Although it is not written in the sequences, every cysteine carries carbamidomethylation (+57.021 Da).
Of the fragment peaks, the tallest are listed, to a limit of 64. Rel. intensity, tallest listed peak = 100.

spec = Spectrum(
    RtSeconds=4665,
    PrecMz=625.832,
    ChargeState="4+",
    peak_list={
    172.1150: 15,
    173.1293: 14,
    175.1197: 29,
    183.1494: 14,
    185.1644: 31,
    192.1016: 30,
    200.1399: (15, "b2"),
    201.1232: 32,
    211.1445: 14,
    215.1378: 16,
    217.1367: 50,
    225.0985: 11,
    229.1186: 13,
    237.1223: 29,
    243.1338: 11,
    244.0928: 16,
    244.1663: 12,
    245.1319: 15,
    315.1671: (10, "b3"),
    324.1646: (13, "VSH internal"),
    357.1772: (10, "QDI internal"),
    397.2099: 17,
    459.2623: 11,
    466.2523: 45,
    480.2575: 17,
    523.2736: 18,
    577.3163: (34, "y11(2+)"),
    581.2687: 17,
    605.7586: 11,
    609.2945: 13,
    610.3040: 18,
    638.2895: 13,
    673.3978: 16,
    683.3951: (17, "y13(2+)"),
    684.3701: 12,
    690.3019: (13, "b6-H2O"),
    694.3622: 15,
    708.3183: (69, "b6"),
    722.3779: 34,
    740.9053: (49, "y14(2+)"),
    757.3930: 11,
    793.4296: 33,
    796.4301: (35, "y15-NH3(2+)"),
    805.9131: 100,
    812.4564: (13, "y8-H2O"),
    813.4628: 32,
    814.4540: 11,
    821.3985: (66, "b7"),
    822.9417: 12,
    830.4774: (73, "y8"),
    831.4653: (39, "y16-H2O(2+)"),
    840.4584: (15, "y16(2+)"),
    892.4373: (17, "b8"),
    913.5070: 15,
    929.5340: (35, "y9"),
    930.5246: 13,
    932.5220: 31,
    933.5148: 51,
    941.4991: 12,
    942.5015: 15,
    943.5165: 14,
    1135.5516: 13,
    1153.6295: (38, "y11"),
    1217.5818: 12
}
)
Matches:
- AKDYTELAQDIVSHVGGKDNIVK (90%)
PTMs: none
Explained intensity: 36%
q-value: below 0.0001
Neutral mass: 2499.299 Da

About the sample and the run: Sample species: Streptococcus mutans serotype C. Proteolytic enzyme: trypsin. Acquisition was done on Q Exactive HF.